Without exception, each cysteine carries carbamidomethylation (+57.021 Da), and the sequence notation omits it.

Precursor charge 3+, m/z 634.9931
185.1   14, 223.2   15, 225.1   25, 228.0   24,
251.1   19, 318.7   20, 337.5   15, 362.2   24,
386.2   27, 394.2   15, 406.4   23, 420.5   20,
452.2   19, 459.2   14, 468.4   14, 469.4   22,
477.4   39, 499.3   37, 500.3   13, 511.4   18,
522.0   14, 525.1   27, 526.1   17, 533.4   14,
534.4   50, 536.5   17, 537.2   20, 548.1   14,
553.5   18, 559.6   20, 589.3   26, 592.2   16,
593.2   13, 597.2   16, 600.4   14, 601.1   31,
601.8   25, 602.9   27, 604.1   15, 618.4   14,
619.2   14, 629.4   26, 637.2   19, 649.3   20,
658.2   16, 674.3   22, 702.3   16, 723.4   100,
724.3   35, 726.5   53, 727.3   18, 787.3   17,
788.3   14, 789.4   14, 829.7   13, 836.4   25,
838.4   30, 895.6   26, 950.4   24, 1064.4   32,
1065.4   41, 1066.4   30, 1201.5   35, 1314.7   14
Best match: INSHHLHNNISHINSR[Label:13C(6)15N(4)]
Certainty: 0.99
Other possibilities: none close
Formula: C73[13C]6H125N27[15N]4O24; Error: -1.1 ppm; Matched intensity: 53%; Cleavages seen: 12 of 15; Observed mass: 1901.957 Da; Order not shown by the fragments: S3-H4, S11-H12, N14-S15
Explained peaks:
185.1   14 <y_1>, 223.2   15 <?>, 225.1   25 <?>, 228.0   24 <b_2>,
251.1   19 <?>, 318.7   20 <y_5++ or b_8+++>, 337.5   15 <?>, 362.2   24 <y_6++>,
386.2   27 <y_3>, 394.2   15 <?>, 406.4   23 <?>, 420.5   20 <b_7++>,
452.2   19 <b_4>, 459.2   14 <?>, 468.4   14 <b_8-H2O++>, 469.4   22 <?>,
477.4   39 <b_8++>, 499.3   37 <y_4>, 500.3   13 <y_4 M+1>, 511.4   18 <?>,
522.0   14 <?>, 525.1   27 <?>, 526.1   17 <?>, 533.4   14 <?>,
534.4   50 <b_9++>, 536.5   17 <?>, 537.2   20 <?>, 548.1   14 <?>,
553.5   18 <?>, 559.6   20 <y_14+++>, 589.3   26 <b_5>, 592.2   16 <?>,
593.2   13 <?>, 597.2   16 <?>, 600.4   14 <?>, 601.1   31 <y_10++>,
601.8   25 <?>, 602.9   27 <?>, 604.1   15 <?>, 618.4   14 <?>,
619.2   14 <?>, 629.4   26 <?>, 637.2   19 <?>, 649.3   20 <?>,
658.2   16 <?>, 674.3   22 <a_6>, 702.3   16 <b_6>, 723.4   100 <y_6>,
724.3   35 <y_6 M+1>, 726.5   53 <y_12++>, 727.3   18 <?>, 787.3   17 <?>,
788.3   14 <?>, 789.4   14 <?>, 829.7   13 <?>, 836.4   25 <y_7>,
838.4   30 <y_14++>, 895.6   26 <y_15++>, 950.4   24 <y_8>, 1064.4   32 <y_9>,
1065.4   41 <?>, 1066.4   30 <?>, 1201.5   35 <y_10>, 1314.7   14 <y_11>

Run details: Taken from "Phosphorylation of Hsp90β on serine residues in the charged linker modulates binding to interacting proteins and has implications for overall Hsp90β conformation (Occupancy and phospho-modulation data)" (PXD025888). Material from Homo sapiens was analysed. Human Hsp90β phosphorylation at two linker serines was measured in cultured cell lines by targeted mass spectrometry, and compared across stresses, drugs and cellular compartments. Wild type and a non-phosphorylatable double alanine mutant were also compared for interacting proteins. Instrument: Orbitrap Fusion. Expect fragment mass errors of up to 0.5 m/z.